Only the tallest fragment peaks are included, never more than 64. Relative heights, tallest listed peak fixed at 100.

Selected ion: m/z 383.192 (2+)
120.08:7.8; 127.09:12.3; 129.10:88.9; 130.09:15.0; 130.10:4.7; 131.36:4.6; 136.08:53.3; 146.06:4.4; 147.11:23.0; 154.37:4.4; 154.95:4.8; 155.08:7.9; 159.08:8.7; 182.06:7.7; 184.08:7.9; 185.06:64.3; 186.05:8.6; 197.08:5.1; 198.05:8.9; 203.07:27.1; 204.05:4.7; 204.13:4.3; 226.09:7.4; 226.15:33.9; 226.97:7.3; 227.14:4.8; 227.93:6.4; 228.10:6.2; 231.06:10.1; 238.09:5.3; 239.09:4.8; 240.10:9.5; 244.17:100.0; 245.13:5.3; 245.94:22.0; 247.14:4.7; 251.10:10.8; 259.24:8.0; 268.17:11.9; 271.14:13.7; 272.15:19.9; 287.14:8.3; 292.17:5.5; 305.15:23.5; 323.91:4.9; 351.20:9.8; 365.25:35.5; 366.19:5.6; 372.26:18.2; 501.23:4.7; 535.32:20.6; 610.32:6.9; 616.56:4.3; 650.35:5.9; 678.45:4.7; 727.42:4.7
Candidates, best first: {"DDFLAGK": "low"}
Observed mass: 764.369 Da
Peak assignments: 147.11 is y1+ +K, 204.13 is y2+ +G, 535.32 is y5+ +FLA, 268.17 is y5++, 650.35 is y6+ +D, 231.06 is b2+ +DD, 129.10 is y1-H2O+, 130.09 is y1-NH3+, 203.07 is a2+, 120.08 is immonium F

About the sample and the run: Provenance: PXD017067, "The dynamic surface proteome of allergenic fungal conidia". Conditions of this sample: strain: CEA10; material: resting conidia. Proteins were subjected to digestion with trypsin. Data acquired on Q Exactive.